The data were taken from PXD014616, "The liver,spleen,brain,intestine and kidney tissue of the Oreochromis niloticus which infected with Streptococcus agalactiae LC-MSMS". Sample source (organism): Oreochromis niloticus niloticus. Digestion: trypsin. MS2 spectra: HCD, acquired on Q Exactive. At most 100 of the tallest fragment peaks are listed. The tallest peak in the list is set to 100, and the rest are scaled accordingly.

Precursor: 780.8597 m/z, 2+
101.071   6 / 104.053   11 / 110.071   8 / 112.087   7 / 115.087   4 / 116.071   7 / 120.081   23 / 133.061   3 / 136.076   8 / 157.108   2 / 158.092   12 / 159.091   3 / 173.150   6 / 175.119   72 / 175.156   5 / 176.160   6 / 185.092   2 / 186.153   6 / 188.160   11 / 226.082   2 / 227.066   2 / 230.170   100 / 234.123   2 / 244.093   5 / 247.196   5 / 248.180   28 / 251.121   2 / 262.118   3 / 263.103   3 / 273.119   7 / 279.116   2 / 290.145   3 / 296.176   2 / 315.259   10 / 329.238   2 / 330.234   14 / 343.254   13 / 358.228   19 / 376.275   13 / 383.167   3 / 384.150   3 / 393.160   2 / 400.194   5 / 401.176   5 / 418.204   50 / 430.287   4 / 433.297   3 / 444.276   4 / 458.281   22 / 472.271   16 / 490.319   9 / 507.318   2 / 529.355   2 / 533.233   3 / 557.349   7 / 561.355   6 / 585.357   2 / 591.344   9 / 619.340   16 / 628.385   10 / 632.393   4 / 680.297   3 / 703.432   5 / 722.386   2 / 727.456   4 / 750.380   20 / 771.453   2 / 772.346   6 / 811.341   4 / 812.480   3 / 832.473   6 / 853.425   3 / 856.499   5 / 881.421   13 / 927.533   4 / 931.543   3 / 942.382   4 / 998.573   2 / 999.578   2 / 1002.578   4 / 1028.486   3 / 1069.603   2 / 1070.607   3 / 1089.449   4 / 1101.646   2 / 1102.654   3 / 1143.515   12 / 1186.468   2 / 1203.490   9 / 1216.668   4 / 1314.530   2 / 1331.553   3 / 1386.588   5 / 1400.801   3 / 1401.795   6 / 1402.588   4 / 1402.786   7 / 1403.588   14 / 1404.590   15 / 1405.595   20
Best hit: [+229.1629]-QNFMMFDQDR 99%
Mods: a TMT 6/10/11-plex tag on the N-terminus | Mass error: -1.0 ppm | Matched intensity: 58% | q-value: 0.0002 | Source protein: Grancalcin (GCA, I3KPH5) | Species: Oreochromis niloticus | Neutral mass: 1559.705 Da
Fragment matches:
m/z 101.071: imm. Q
m/z 104.053: imm. M
m/z 112.087: imm. R-NH3
m/z 120.081: imm. F
m/z 157.108: y1-H2O
m/z 158.092: y1-NH3
m/z 175.119: y1
m/z 230.170: whole tag
m/z 234.123: NF-CO internal
m/z 244.093: DQ internal
m/z 251.121: FM-CO internal
m/z 262.118: NF internal
m/z 263.103: FD internal
m/z 273.119: y2-NH3
m/z 279.116: FM internal
m/z 290.145: y2
m/z 330.234: a1
m/z 358.228: b1
m/z 393.160: NFM internal
m/z 400.194: y3-H2O
m/z 401.176: y3-NH3
m/z 418.204: y3
m/z 444.276: a2
m/z 472.271: b2
m/z 533.233: y4
m/z 591.344: a3
m/z 619.340: b3
m/z 680.297: y5
m/z 722.386: a4
m/z 750.380: b4
m/z 772.346: precursor-NH3++
m/z 811.341: y6
m/z 853.425: a5
m/z 881.421: b5
m/z 942.382: y7
m/z 1028.486: b6
m/z 1089.449: y8
m/z 1143.515: b7
m/z 1186.468: y9-NH3
m/z 1203.490: y9
m/z 1386.588: b9